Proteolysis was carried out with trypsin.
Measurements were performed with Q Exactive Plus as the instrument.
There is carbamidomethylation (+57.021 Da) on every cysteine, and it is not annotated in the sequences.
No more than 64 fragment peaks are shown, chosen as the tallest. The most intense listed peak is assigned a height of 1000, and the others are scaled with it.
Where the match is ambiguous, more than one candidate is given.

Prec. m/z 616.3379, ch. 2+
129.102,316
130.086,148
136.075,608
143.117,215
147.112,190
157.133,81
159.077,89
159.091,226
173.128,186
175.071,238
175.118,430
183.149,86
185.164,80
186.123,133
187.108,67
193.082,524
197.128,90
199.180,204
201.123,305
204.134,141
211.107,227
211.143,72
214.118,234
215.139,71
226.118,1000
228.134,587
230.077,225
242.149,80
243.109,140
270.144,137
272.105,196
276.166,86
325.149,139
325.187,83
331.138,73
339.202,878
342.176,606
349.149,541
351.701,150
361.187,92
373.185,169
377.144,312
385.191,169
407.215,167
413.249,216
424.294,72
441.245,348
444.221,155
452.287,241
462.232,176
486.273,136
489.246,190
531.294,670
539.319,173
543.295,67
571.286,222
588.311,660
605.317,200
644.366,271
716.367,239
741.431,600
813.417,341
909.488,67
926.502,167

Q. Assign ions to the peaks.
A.
193.082  y2
644.366  y6
228.134  b2
342.176  b3
441.245  b4
588.311  b5
813.417  b7
926.502  b8
175.071  y2-H2O
211.107  b2-NH3
325.149  b3-NH3
571.286  b5-NH3
909.488  b8-NH3
413.249  a4
339.202  int. PQL
361.187  int. NVF
373.185  int. FPQ
452.287  int. PQLL
486.273  int. FPQL
489.246  int. QNVF
539.319  int. PQLLS

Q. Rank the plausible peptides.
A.
#1 VQNVFPQLLSS - 0.99